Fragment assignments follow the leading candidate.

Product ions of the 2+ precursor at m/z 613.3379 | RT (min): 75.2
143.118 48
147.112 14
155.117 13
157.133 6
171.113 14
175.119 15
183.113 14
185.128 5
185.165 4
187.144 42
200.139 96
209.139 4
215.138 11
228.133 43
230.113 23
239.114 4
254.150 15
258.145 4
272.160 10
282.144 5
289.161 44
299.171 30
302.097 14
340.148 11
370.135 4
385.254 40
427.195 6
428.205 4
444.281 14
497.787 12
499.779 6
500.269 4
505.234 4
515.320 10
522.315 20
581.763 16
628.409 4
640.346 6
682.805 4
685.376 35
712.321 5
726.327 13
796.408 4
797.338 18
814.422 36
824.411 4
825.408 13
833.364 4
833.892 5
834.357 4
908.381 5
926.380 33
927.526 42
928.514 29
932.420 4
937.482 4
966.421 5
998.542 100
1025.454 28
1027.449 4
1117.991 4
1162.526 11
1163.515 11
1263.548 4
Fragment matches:
157.133 int(IA-CO)
175.119 y1
185.128 int(IA)
200.139 a2
228.133 b2
282.144 b3-NH3
299.171 b3
385.254 y3
499.779 y8(2+)
522.315 y4
685.376 y5
796.408 y6-H2O
814.422 y6
998.542 y8
Candidates, best first:
- NIALEYHPLR [very high, 99%]
Monoisotopic mass: 1224.6615 Da
Precursor mass error: -0.2 ppm
Share of listed intensity explained: 42%
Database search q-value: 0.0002
Measured neutral mass: 1224.661 Da
Order not shown by the fragments: N1-I2, P8-L9
Probable co-eluting peptide: GITISTTHVEYETDNR (3+, m/z 612.63): b2 171.113, b3 272.160, y2 289.161, y4 505.234, y6 797.338, y7 926.380, y8 1025.454

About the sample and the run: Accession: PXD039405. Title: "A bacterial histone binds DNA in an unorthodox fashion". Experimental condition: organism: Bdellovibrio bacteriovorus; material: cells; extract: whole cell extract; method: Q Exactive, HCD, 120 min gradient. Proteins were subjected to digestion with trypsin. Method used for fragmentation: HCD.